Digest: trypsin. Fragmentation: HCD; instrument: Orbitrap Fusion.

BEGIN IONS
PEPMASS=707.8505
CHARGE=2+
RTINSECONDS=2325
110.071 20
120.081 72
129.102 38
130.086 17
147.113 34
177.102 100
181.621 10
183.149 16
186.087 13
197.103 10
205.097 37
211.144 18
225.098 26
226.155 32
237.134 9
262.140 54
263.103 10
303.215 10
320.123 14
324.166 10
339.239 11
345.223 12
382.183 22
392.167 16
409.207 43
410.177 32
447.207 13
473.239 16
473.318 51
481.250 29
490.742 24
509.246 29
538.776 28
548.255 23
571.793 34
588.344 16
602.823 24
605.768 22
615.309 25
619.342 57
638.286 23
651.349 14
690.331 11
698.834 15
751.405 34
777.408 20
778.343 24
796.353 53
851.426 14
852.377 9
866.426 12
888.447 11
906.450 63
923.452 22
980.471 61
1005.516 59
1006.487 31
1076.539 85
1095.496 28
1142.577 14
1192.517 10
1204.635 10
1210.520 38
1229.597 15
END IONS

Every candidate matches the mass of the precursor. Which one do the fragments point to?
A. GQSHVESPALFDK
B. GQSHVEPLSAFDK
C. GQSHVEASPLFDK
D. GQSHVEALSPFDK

Selected: C, GQSHVEASPLFDK. b and y ions matched: 16 for A, 15 for B, 18 for C and 15 for D.

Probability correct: 0.99
Ion assignments: 120.081 F immonium, 906.450 y8, 1005.516 y9, 619.342 y5, 262.140 y2, 796.353 b8, 409.207 y3, 129.102 y1-H2O, 147.113 y1, 571.793 y10(2+), 410.177 b4, 1006.487 b10, 481.250 a5, 509.246 b5, 225.098 internal-SH, 615.309 y11(2+), 778.343 b8-H2O, 638.286 b6, 382.183 a4, 110.071 H immonium, 777.408 y7, 211.144 internal-PL, 130.086 y1-NH3, 473.239 internal-PLFD, 392.167 b4-H2O, 183.149 internal-PL-CO, 1229.597 y11, 698.834 precursor-H2O(2+), 1142.577 y10, 186.087 b2, 447.207 b9(2+), 888.447 y8-H2O, 197.103 internal-SH-CO, 324.166 internal-SHV, 263.103 internal-FD, 237.134 internal-HV